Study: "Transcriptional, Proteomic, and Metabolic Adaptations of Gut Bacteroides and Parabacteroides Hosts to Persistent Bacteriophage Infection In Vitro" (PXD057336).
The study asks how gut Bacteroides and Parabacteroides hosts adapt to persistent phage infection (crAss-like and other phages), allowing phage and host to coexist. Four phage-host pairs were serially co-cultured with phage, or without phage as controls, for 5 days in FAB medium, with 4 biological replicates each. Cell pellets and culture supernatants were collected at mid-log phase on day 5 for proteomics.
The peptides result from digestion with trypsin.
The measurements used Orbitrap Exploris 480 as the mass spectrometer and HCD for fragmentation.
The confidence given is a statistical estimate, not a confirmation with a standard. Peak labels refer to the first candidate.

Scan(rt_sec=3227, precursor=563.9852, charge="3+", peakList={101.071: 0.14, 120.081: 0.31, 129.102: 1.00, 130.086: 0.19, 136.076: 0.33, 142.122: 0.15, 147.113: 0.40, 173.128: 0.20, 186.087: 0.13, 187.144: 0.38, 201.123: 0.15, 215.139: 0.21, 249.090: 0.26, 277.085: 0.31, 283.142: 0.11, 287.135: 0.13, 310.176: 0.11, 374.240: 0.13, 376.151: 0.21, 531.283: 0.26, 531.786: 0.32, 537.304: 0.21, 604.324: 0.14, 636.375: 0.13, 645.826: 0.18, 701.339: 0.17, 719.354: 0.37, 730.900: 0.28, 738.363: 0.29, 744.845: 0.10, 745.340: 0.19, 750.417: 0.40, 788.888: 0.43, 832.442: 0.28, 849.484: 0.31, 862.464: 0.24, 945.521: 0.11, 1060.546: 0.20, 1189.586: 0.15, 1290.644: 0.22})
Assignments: 147.11 = y1 +K; 310.18 = y2 +Y; 636.38 = y5 +NLV; 862.46 = y7 +PE; 730.90 = y12++; 129.10 = y1-H2O; 130.09 = y1-NH3; 136.08 = immonium Y
Assignment: TKEDIIKPENLVYK
ID confidence: 0.90
Precursor error: -0.7 ppm
Share of listed intensity explained: 27%
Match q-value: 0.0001
Order not fixed by the main ion series: T1-K2, E3-K7, P8-E9, N10-V12